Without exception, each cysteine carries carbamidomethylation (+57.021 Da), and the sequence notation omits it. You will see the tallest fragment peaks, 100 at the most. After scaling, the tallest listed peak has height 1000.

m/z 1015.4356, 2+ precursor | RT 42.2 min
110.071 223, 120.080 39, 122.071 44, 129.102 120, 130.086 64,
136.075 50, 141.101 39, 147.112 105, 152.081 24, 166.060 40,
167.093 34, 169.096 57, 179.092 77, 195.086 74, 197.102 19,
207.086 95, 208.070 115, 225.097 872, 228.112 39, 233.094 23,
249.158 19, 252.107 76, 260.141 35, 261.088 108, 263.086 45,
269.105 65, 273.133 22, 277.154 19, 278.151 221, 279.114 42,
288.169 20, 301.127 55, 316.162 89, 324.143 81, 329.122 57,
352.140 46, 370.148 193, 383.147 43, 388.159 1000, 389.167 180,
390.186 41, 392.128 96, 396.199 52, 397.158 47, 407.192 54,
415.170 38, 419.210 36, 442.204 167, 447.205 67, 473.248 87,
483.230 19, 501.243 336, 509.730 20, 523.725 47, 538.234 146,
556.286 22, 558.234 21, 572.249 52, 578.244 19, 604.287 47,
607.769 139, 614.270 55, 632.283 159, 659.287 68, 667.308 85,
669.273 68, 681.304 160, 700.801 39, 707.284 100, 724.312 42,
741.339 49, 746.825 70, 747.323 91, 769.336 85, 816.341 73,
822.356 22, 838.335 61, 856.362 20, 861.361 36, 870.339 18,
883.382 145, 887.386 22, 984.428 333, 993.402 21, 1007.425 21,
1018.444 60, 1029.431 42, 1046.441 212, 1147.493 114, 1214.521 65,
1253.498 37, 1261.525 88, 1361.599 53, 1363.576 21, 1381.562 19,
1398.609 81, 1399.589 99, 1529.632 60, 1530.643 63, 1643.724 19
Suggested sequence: SHYLMHNYPAFMMEMK (99%)
Calculated monoisotopic mass: 2028.8719 Da
Error: -7.5 ppm
Explained intensity: 78%
Bond coverage: 14 of 15
From protein: Retrotransposon-derived protein PEG10 (PEG10, Q86TG7)
Residues: 140-155
Protein's organism: Homo sapiens
Residues whose order the peaks leave open: S1-H2
Peak labels:
H immonium 110.071
F immonium 120.080
y1-H2O 129.102
y1-NH3 130.086
Y immonium 136.075
internal PA-CO 141.101
y1 147.112
internal PA 169.096
a2 197.102
b2-H2O 207.086
b2 225.097
internal ME-CO 233.094
internal YL-CO 249.158
internal HN 252.107
y2-H2O 260.141
internal ME 261.088
internal MM 263.086
internal MH 269.105
internal HY-CO 273.133
internal YL 277.154
y2 278.151
internal FM 279.114
internal HY 301.127
internal PAF 316.162
b3-H2O 370.148
internal MHN 383.147
b3 388.159
internal MME 392.128
y3 407.192
internal HNY 415.170
internal PAFM 447.205
a4 473.248
b4-H2O 483.230
b4 501.243
b8(2+) 523.725
y4 538.234
b9(2+) 572.249
internal PAFMM 578.244
a5 604.287
b10(2+) 607.769
b5-H2O 614.270
b5 632.283
y5 669.273
b11(2+) 681.304
internal PAFMME 707.284
b12(2+) 746.825
b12(2+)+i 747.323
b6 769.336
y6 816.341
b7 883.382
y7 887.386
y8 984.428
a8 1018.444
b8 1046.441
y9 1147.493
b10 1214.521
y10 1261.525
b11 1361.599
y11-NH3 1381.562
y12 1529.632
y12+i 1530.643

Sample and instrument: The sample is from Homo sapiens. The digesting enzyme was trypsin. Fragmentation by HCD.